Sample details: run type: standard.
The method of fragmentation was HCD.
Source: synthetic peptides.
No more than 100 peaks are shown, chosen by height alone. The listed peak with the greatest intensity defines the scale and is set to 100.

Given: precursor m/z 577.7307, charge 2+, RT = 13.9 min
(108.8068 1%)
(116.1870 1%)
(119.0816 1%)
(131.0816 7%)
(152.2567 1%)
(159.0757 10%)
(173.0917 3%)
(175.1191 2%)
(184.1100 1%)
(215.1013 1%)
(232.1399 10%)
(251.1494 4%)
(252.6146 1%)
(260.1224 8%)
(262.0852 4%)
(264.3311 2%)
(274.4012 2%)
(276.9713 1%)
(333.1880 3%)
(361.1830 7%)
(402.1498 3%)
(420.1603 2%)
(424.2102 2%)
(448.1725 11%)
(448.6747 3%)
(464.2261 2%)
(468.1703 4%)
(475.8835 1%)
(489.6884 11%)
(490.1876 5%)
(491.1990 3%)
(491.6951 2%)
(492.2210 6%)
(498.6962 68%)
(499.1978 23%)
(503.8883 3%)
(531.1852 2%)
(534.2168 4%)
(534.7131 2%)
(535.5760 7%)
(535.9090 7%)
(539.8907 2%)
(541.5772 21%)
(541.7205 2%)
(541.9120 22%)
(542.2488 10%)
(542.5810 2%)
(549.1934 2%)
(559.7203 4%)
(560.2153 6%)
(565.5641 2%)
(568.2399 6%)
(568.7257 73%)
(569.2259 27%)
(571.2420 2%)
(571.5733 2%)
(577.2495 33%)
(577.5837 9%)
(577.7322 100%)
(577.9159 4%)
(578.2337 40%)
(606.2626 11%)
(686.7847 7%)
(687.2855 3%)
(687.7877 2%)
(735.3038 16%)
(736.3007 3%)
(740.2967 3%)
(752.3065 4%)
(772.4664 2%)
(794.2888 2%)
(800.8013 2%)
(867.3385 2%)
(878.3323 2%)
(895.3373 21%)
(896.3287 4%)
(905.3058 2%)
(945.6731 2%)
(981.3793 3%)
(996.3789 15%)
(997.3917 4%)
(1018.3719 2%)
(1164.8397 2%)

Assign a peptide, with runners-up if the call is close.
SATC[Carbamidomethyl]ENMEGR
Probability: 99%

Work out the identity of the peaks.
a2 at 131.08 | b2 at 159.08 | int AT at 173.09 | y1 at 175.12 | y2 at 232.14 | b3 at 260.12 | int TC[Carbamidomethyl] at 262.09 | y3 at 361.18 | b4-H2O at 402.15 | b4 at 420.16 | y7 2+ at 448.17 | y7 2+ isotope at 448.67 | y8-H2O 2+ at 489.69 | y8-H2O 2+ isotope at 490.19 | y4 at 492.22 | y8 2+ at 498.70 | y8 2+ isotope at 499.20 | b5-H2O at 531.19 | y9 2+ at 534.22 | b5 at 549.19 | p-H2O 2+ at 568.73 | p-H2O 2+ isotope at 569.23 | p 2+ at 577.73 | p 2+ isotope at 578.23 | y5 at 606.26 | y6 at 735.30 | y6 isotope at 736.30 | b7 at 794.29 | y7 at 895.34 | b8-H2O at 905.31 | y8 at 996.38

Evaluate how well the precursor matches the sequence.
The theoretical m/z is 577.7319, which gives an error of -2.0 ppm.